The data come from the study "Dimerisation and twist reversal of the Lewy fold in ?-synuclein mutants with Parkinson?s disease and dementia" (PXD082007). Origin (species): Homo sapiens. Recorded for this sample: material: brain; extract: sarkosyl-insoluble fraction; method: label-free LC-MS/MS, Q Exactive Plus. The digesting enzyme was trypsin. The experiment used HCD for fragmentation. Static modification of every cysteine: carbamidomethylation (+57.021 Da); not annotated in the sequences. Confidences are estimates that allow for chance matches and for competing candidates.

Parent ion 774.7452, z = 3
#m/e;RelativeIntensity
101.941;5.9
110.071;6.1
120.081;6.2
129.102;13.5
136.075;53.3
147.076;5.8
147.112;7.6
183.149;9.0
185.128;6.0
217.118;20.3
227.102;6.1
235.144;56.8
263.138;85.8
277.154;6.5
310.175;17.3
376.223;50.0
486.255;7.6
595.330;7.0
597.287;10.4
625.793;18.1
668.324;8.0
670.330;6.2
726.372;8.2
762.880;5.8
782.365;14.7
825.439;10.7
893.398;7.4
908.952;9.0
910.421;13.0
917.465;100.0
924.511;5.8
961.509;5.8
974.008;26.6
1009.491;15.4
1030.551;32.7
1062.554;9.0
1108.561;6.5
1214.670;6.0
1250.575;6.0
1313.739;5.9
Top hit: VYLLPGRGQVMVVQNASAEYK
Est. probability: 99%
PTMs: none
Molecular formula: C104H168N28O30S
Explained intensity: 80%
Cleavages seen: 11 of 20
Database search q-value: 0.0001
From protein: Protein piccolo (PCLO, Q9Y6V0)
Location: 4734-4754
Protein's organism: Homo sapiens
Measured neutral mass: 2321.214 Da
Peak assignments: 147.112 is y1 | 310.175 is y2 | 597.287 is y5 | 668.324 is y6 | 782.365 is y7 | 910.421 is y8 | 1009.491 is y9 | 1108.561 is y10 | 917.465 is y17(2+) | 974.008 is y18(2+) | 1030.551 is y19(2+) | 263.138 is b2 | 376.223 is b3 | 1214.670 is b11 | 1313.739 is b12 | 129.102 is y1-H2O | 147.076 is y2-NH3(2+) | 893.398 is y8-NH3 | 908.952 is y17-NH3(2+) | 235.144 is a2 | 277.154 is int. YL | 595.330 is int. PGRGQV | 136.075 is imm(Y)